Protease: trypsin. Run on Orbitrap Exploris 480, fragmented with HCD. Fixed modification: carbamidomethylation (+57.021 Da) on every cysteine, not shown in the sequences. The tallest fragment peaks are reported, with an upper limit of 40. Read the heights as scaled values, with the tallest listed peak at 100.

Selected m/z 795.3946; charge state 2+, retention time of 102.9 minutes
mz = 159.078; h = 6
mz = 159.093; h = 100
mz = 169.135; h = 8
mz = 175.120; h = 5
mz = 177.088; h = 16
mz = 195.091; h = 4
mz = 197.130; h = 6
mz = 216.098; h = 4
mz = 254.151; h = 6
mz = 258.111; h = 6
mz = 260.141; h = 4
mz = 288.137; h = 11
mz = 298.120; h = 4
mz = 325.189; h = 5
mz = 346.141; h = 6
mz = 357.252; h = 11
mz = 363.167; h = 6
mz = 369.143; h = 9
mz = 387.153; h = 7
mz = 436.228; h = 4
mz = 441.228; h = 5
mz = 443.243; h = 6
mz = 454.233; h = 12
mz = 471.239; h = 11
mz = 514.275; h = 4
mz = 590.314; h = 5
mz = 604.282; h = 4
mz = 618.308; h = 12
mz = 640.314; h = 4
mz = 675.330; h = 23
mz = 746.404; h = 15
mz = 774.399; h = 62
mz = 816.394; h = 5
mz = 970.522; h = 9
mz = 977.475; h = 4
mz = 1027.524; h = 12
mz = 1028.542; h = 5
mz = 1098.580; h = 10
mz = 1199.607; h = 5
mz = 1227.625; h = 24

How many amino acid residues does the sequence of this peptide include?
15 residues in total.

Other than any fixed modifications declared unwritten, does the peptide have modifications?
No.

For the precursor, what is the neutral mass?
1588.775 Da, found by subtracting 1.00728 from the m/z and multiplying the difference by 2.

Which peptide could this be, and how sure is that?
VAYHFGVPVGAEWTG
Estimated confidence: secure, 99%
Next best: none in contention

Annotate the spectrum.
y2 177.088, y3 363.167, y8 816.394, b4 471.239, b5 618.308, b6 675.330, b7 774.399, b8++ 436.228, b9 970.522, b10++ 514.275, b11 1098.580, b12 1227.625, y2-H2O 159.078, a4 443.243, a5 590.314, a7 746.404, int VP-CO 169.135, int VP 197.130, int GVP 254.151, int GAE 258.111, int WT-CO 260.141, int WT 288.137, int PVGA 325.189, int HFGV 441.228, int PVGAE 454.233, int PVGAEW 640.314, Imm-W 159.093

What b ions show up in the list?
b4, b5, b6, b7, b8, b9, b10, b11 and b12.

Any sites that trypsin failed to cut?
There are none.

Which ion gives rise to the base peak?
m/z 159.093, ion Imm-W, the immonium ion of tryptophan.